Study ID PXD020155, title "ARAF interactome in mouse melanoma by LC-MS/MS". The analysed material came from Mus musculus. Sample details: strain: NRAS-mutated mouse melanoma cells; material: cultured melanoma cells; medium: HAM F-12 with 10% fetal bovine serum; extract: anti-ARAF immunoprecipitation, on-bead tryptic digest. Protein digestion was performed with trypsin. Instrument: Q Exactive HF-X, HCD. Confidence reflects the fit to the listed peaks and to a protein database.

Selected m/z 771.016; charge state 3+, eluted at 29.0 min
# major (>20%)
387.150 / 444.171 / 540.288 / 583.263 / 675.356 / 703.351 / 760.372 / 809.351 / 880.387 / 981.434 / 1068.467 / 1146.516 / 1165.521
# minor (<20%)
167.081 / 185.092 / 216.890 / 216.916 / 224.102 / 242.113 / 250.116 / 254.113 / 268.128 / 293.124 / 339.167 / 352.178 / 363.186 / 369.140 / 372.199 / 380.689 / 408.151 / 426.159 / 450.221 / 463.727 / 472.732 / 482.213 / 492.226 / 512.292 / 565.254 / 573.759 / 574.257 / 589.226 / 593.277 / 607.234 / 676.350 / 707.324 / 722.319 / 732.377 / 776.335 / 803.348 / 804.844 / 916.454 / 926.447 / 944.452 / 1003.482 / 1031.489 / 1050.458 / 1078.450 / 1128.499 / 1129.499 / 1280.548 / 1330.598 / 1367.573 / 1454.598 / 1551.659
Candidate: RTGGPAYGPSSDPSTASETESEK
Match probability: 99%
Runners-up: none found
Modifications: none
Chemical formula: C94H147N27O41
Calculated mass: 2310.0248 Da
Residues the ladder does not order: R1-G4, P5-A6, S21-K23
Ion assignments: y3 at 363.186, y4 at 492.226, y5 at 593.277, y6 at 722.319, y7 at 809.351, y8 at 880.387, y9 at 981.434, y10 at 1068.467, y11 at 1165.521, y11++ at 583.263, y12 at 1280.548, y13 at 1367.573, y14 at 1454.598, y15 at 1551.659, y15++ at 776.335, y16++ at 804.844, b4 at 372.199, b6 at 540.288, b7 at 703.351, b7++ at 352.178, b8 at 760.372, b8++ at 380.689, b10 at 944.452, b10++ at 472.732, b11 at 1031.489, b12 at 1146.516, b12++ at 573.759, b14 at 1330.598, y9-H2O++ at 482.213, y10-H2O at 1050.458, y11-H2O++ at 574.257, b10-H2O at 926.447, b10-H2O++ at 463.727, b12-H2O at 1128.499, b15-H2O++ at 707.324, a6 at 512.292, a7 at 675.356, a8 at 732.377, int(PS-H2O) at 167.081, int(PS) at 185.092, int(GPS-H2O) at 224.102, int(GPS) at 242.113, int(PSSD) at 387.150